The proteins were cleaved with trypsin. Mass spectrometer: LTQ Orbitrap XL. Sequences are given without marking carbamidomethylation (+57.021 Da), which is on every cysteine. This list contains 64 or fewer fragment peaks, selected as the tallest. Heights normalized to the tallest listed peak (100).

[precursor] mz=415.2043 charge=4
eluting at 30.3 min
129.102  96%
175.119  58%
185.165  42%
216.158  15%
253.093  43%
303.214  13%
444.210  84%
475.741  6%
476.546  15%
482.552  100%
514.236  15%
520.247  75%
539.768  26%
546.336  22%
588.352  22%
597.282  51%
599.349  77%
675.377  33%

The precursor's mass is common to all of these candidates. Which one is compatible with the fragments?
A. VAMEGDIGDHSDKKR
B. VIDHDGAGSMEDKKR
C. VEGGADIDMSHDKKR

B fits best. b and y ion matches: 5 for A, 11 for B and 5 for C.

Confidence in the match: 99%
Peak identities: 175.119: y1+, 185.165: a2+, 216.158: y3++, 253.093: internal DH, 303.214: y2+, 444.210: y12+++, 475.741: y8++, 482.552: y13+++, 520.247: y14+++, 539.768: y10++, 546.336: y4+, 597.282: y11++, 675.377: y5+